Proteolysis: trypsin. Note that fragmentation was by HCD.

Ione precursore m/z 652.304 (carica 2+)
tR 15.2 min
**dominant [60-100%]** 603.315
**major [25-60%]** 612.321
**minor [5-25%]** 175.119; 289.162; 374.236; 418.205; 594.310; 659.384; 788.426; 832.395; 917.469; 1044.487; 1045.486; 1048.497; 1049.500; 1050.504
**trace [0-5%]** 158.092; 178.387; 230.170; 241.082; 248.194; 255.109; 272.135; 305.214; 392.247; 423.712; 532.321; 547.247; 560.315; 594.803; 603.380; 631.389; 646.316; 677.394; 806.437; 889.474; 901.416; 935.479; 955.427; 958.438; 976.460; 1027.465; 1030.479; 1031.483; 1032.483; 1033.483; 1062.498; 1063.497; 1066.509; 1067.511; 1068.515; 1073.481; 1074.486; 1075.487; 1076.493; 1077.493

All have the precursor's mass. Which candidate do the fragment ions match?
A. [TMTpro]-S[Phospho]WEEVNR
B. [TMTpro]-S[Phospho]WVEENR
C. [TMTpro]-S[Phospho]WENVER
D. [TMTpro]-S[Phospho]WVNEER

[TMTpro]-S[Phospho]WVEENR, candidate B. Count the b and y ions that match: 4 for A, 6 for B, 3 for C and 4 for D.

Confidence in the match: firm, 99%
Interpreted peaks: 603.32 = p-H3PO4^2; 289.16 = y2; 832.40 = y6; 788.43 = b4-H3PO4; 418.21 = y3; 175.12 = y1; 917.47 = b5-H3PO4; 659.38 = b3-H3PO4; 560.32 = b2-H3PO4; 547.25 = y4; 272.14 = y2-NH3; 646.32 = y5; 305.21 = intact tag; 158.09 = y1-NH3